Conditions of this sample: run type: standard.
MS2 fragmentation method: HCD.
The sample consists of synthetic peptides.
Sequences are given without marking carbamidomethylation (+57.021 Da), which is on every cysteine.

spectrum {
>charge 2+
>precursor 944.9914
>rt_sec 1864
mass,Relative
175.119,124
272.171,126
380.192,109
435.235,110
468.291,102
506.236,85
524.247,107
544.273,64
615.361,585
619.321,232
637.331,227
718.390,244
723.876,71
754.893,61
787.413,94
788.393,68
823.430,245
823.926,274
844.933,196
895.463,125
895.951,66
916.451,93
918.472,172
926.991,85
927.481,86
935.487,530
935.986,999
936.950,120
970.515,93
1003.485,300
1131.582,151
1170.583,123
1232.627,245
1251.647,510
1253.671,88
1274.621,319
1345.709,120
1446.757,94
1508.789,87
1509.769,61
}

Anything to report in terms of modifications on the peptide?
No modifications to list.

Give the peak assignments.
- y1, 175.119
- y2, 272.171
- b8-NH3 2+, 435.235
- y4, 468.291
- b5, 544.273
- y5, 615.361
- y13 2+, 723.876
- y7, 787.413
- y15 2+, 844.933
- y16 2+, 895.463
- y8, 916.451
- precursor-H2O 2+, 935.986
- y9, 1003.485
- y10, 1131.582
- y11, 1232.627
- b12, 1274.621
- y12, 1345.709
- y13, 1446.757

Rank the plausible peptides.
1. VTNQTLTKSEGDFPVPR (very strong, 99%)

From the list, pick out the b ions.
b5 and b12.

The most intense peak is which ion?
m/z 935.986 represents precursor-H2O 2+, namely the whole peptide after loss of water.